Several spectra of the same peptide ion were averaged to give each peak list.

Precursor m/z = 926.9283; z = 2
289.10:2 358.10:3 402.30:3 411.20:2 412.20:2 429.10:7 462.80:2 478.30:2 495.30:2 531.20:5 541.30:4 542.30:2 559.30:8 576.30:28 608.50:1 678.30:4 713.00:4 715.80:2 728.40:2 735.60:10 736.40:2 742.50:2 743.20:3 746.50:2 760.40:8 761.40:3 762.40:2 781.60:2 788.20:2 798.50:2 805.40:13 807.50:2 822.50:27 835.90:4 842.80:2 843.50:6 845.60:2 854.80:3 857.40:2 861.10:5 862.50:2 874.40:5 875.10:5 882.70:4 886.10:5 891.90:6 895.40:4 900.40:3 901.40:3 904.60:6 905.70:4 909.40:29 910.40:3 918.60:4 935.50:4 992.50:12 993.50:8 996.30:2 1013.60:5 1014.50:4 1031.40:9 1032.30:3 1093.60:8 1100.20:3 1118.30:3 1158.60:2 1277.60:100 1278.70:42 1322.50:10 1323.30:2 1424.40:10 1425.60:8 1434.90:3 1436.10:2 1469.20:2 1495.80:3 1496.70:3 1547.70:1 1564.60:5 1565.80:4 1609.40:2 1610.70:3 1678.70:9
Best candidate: DQNAM[Oxidation]PSTGISGFEINR
ID confidence: confident, 99%
Mods: oxidation on M5; Protein: Pre-mRNA-processing ATP-dependent RNA helicase prp11 (prp11, Q9P7C7); Location: 232-248; Organism: Schizosaccharomyces pombe
Peaks accounted for: y2 (289.10); y3 (402.30); y4 (531.20); y5 (678.30); y6 (735.60); y7 (822.50); y8 (935.50); y9 (992.50); y10 (1093.60); y12 (1277.60); y13 (1424.40); y13(2+) (713.00); y14 (1495.80); b3 (358.10); b4 (429.10); b5 (576.30); b7 (760.40); b10 (1031.40); b11 (1118.30); b13 (1322.50); b15 (1564.60); b16 (1678.70); b4-18 (411.20); b4-17 (412.20); b5-17 (559.30); b7-17 (743.20); b9-18 (900.40); b9-17 (901.40); y15(2+) or y7-17 (805.40); y6+i (736.40); b7+i (761.40); y9+i (993.50); b10+i (1032.30); y12+i (1278.70); b13+i (1323.30); y13+i (1425.60); y14+i (1496.70)

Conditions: Material from Schizosaccharomyces pombe was analysed. Peptides were fragmented with CID. Fragment m/z values are accurate only to about 0.5.